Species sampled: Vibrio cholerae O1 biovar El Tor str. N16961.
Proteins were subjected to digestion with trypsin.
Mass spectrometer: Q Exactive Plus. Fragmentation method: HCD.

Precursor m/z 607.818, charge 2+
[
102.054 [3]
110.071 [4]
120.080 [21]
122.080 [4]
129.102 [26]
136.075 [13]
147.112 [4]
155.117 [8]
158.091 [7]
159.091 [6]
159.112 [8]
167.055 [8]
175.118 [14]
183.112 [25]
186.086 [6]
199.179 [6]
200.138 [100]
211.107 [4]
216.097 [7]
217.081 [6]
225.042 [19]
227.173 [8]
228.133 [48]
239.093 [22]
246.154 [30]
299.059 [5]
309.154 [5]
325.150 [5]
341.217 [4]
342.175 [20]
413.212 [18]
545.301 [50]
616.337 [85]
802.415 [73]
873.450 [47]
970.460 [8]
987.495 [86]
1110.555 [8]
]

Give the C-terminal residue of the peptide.
Arginine, written R.

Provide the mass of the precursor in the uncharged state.
1213.621 Da = 2 × (m/z − 1.00728).

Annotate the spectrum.
175.12 is y1+ +R; 246.15 is y2+ +A; 545.30 is y5+ +GIE; 616.34 is y6+ +A; 802.42 is y7+ +W; 873.45 is y8+ +A; 987.50 is y9+ +N; 228.13 is b2+ +NL; 342.18 is b3+ +N; 413.21 is b4+ +A; 158.09 is y1-NH3+; 970.46 is y9-NH3+; 211.11 is b2-NH3+; 325.15 is b3-NH3+; 200.14 is a2+; 186.09 is int(NA); 102.05 is imm. E; 159.09 is imm. W

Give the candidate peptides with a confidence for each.
NLNAWAGIEAR 99%

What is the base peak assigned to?
m/z: 200.138 | Ion: a2+ | Description: the first 2 residues (NL), charge 1+, minus CO